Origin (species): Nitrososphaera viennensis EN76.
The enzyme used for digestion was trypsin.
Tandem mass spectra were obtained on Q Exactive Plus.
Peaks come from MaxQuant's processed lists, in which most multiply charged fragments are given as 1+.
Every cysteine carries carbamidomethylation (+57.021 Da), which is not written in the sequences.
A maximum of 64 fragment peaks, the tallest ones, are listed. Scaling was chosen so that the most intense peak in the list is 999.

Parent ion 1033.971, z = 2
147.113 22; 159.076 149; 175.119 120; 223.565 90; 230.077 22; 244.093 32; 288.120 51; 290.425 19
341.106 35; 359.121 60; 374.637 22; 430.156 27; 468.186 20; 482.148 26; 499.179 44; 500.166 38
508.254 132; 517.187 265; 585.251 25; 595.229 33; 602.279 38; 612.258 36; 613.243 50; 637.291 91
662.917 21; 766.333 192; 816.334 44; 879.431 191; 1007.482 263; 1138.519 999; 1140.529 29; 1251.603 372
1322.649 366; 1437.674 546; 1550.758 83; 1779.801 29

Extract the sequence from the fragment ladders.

The precursor's neutral mass is 2065.927 Da, given m/z 1033.971 and charge 2+.

y ladder (C-terminus first), start = water + proton (19.018):
y1 175.119: +156.101 = R
y? 508.254: +333.135 = possibly F + W (order not shown)
y? 637.291: +129.037 = E
y? 766.333: +129.042 = E
y? 879.431: +113.098 = L/I
y? 1007.482: +128.051 = Q
y? 1138.519: +131.037 = M
y? 1251.603: +113.084 = L/I
y? 1322.649: +71.046 = A
y? 1437.674: +115.025 = D
y? 1550.758: +113.084 = L/I
Difference between MH+ and the last y ion: 516.18 = a gap of unknown composition

Here is the b series, read from the N-terminus and starting from a proton (1.007):
b2 159.076: +158.069 = possibly A + S, or G + T (order not shown)
b3 288.120: +129.044 = E
b5 517.187: +229.067 = possibly D + N (order not shown)
b? 816.334: +299.147 = possibly L/I + W (order not shown)

Result: [158.069]E[229.067]LDALMQLEE[333.135]R, incomplete where a mass is shown. L stands for leucine or isoleucine, which have the same mass.

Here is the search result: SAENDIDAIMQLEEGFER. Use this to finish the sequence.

SA accounts for the 158.069 gap (calc. 158.069).
ND accounts for the 229.067 gap (calc. 229.070).
GFE accounts for the 333.135 gap (calc. 333.132).
The whole peptide comes to 2065.926 Da, against 2065.927 measured.

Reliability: secure
Fragment matches: 159.076 b2; 175.119 y1; 230.077 int ND; 244.093 int EN; 288.120 b3; 359.121 int END; 430.156 int AEND; 499.179 b5-H2O; 500.166 b5-NH3; 508.254 y4; 517.187 b5; 612.258 b6-H2O; 613.243 b6-NH3; 637.291 y5; 766.333 y6; 816.334 b8; 879.431 y7; 1007.482 y8; 1138.519 y9; 1251.603 y10; 1322.649 y11; 1437.674 y12; 1550.758 y13; 1779.801 y15